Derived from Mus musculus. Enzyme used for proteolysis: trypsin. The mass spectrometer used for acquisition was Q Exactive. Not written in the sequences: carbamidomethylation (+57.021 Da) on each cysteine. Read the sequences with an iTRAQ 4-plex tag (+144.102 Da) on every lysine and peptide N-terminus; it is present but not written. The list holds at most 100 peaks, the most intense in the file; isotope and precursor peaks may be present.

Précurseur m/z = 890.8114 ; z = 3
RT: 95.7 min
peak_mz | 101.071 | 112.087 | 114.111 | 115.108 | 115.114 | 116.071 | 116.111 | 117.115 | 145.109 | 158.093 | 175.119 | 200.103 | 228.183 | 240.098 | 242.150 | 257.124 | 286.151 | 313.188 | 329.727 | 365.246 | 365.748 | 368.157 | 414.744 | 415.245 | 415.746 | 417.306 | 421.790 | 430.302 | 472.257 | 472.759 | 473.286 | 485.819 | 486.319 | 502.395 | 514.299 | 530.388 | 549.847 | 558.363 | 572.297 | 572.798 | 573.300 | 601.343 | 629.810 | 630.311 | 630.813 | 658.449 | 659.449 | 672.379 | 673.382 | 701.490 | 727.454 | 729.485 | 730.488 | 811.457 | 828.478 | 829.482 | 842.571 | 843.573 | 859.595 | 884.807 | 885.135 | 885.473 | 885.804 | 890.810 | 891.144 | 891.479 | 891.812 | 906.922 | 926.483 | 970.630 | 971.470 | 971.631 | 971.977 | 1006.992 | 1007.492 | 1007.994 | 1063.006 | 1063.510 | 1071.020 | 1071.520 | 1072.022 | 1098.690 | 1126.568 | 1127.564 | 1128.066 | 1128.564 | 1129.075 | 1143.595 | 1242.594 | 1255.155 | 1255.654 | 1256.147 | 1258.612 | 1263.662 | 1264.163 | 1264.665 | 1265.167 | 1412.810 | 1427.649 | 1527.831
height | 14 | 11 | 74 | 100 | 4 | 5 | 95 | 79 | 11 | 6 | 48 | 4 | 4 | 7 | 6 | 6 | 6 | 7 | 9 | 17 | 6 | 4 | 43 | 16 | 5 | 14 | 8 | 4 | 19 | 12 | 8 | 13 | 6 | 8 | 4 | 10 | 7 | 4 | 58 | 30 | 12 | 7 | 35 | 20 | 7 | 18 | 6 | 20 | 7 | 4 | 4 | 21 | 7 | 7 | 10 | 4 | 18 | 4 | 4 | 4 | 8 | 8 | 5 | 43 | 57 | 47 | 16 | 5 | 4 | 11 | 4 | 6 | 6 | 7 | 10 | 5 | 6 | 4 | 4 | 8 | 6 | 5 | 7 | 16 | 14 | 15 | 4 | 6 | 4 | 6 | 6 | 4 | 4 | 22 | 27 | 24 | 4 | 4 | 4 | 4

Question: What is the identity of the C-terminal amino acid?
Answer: R, that is, arginine.

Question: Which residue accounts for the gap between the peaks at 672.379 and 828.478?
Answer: A residue mass of 156.101, that of arginine (R), matches the observed gap of 156.099.

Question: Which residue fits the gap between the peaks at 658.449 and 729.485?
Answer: The distance between the peaks is 71.036, which fits the residue mass of alanine (A), 71.037.

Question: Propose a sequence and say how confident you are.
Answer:
* KIQALQQQADDAEDRAQGLQR (confident, 99%)

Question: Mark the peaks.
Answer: 115.108 [reporter], 116.111 [reporter], 117.115 [reporter], 114.111 [reporter], 572.297 [y(10) 2+], 891.144 [parent 3+ iso1], 175.119 [y(1)], 891.479 [parent 3+ iso2], 414.744 [y(7) 2+], 890.810 [parent 3+], 629.810 [y(11) 2+], 572.798 [y(10) 2+ iso1], 729.485 [b(4)], 630.311 [y(11) 2+ iso1], 672.379 [y(6)], 472.257 [y(8) 2+], 658.449 [b(3)], 842.571 [b(5)], 365.246 [b(4) 2+], 1127.564 [y(20) 2+], 891.812 [parent 3+ iso3], 415.245 [y(7) 2+ iso1], 1128.564 [y(20) 2+ iso2], 1128.066 [y(20) 2+ iso1], 101.071 [Q immonium], 417.306 [b(1)], 485.819 [b(6) 2+], 472.759 [y(8) 2+ iso1], 573.300 [y(10) 2+ iso2], 145.109 [cleaved tag], 970.630 [b(6)], 112.087 [R-NH3 immonium], 530.388 [b(2)], 1007.492 [y(18) 2+ iso1], 828.478 [y(7)], 329.727 [b(3) 2+], 885.473 [parent-NH3 3+ iso1], 473.286 [y(4)], 421.790 [b(5) 2+], 1071.520 [y(19) 2+ iso1], 502.395 [a(2)], 885.135 [parent-NH3 3+], 811.457 [y(7)-NH3], 630.813 [y(11) 2+ iso2], 730.488 [b(4) iso1], 601.343 [y(5)], 673.382 [y(6) iso1], 1126.568 [y(10)-NH3], 313.188 [internal IQA], 1006.992 [y(18) 2+], 549.847 [b(7) 2+], 257.124 [internal QQ], 365.748 [b(4) 2+ iso1], 242.150 [internal IQ], 1072.022 [y(19) 2+ iso2], 158.093 [y(1)-NH3], 659.449 [b(3) iso1], 971.977 [y(17) 2+ iso1], 486.319 [b(6) 2+ iso1], 971.631 [b(6) iso1], 286.151 [y(2)-NH3], 1143.595 [y(10)], 1007.994 [y(18) 2+ iso2], 885.804 [parent-NH3 3+ iso2], 1098.690 [b(7)], 415.746 [y(7) 2+ iso2], 843.573 [b(5) iso1], 200.103 [internal QA], 115.114 [reporter], 1071.020 [y(19) 2+], 1427.649 [y(13)-NH3], 1412.810 [b(10)], 971.470 [y(17) 2+], 1129.075 [y(20) 2+ iso3], 701.490 [a(4)], 829.482 [y(7) iso1], 926.483 [y(8)-NH3], 884.807 [parent-H2O 3+], 1527.831 [b(11)], 1258.612 [y(11)]

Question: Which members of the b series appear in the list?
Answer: b1, b2, b3, b4, b5, b6, b7, b10 and b11.